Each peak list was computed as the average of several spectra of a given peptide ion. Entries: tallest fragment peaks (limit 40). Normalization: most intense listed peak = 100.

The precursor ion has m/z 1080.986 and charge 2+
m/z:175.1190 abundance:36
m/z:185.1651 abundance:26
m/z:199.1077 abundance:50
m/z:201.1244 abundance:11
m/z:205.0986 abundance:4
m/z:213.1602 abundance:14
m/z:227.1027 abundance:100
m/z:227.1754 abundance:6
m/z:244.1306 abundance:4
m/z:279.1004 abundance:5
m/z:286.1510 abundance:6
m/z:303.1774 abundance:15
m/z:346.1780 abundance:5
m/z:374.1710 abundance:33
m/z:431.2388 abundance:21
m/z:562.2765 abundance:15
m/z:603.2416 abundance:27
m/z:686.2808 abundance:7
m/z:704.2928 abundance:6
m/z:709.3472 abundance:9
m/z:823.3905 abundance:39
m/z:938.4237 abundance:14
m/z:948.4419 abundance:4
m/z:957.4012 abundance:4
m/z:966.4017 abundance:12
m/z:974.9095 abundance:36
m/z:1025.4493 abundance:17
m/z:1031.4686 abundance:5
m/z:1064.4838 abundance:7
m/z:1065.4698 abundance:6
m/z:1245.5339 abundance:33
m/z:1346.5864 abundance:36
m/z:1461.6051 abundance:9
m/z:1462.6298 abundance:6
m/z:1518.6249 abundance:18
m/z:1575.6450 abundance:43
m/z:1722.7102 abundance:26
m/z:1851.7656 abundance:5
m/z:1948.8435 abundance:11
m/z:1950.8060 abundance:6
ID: VLPEFGGDTYGSDNFMQQR
Probability correct: 0.99
Lower-ranked matches: none close
Mods: none | Formula: C94H137N25O32S | Calculated mass: 2159.9582 Da | Explained intensity: 90% | Cleavages seen: 17 of 18 | Source protein: Outer membrane porin C (ompC, P06996) | Species: Escherichia coli
Labelled peaks:
175.1190 y1 +R
303.1774 y2 +Q
431.2388 y3 +Q
562.2765 y4 +M
709.3472 y5 +F
823.3905 y6 +N
938.4237 y7 +D
1025.4493 y8 +S
1245.5339 y10 +YG
1346.5864 y11 +T
1461.6051 y12 +D
1518.6249 y13 +G
1575.6450 y14 +G
1722.7102 y15 +F
1851.7656 y16 +E
1948.8435 y17 +P
974.9095 y17^2
1031.4686 y18^2 +L
213.1602 b2 +VL
286.1510 y2-17
966.4017 y17-17^2
185.1651 a2
199.1077 int. PE-28
205.0986 int. FG
227.1027 int. PE
374.1710 int. PEF
603.2416 int. PEFGGD
1462.6298 y12 M+1

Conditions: The sample was sourced from Escherichia coli. Fragmentation method: HCD.